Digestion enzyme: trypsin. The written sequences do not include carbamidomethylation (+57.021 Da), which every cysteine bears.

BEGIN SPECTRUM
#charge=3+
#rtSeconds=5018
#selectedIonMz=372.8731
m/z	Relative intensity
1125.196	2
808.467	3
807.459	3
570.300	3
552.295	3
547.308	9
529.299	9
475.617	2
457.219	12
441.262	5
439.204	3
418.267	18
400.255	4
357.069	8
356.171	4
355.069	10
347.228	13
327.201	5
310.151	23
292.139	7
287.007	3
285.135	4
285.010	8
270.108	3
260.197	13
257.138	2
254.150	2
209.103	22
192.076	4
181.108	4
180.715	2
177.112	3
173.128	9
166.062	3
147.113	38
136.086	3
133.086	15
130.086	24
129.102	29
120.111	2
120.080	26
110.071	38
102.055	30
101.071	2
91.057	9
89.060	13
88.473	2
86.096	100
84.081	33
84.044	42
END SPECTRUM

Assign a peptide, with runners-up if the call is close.
TAHFIEASLK (99%)

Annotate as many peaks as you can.
* 84.044 = immonium E-H2O
* 84.081 = immonium K-NH3
* 86.096 = immonium L/I
* 102.055 = immonium E
* 110.071 = immonium H
* 120.080 = immonium F
* 129.102 = y1-H2O
* 130.086 = y1-NH3
* 147.113 = y1
* 181.108 = internal AH-CO
* 209.103 = internal AH
* 257.138 = internal HF-CO
* 260.197 = y2
* 285.135 = internal HF
* 292.139 = b3-H2O
* 310.151 = b3
* 347.228 = y3
* 356.171 = internal AHF
* 400.255 = y4-H2O
* 418.267 = y4
* 439.204 = b4-H2O
* 457.219 = b4
* 529.299 = y5-H2O
* 547.308 = y5
* 552.295 = b5-H2O
* 570.300 = b5
* 807.459 = y7
* 808.467 = y7 M+1

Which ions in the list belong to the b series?
b3, b4 and b5.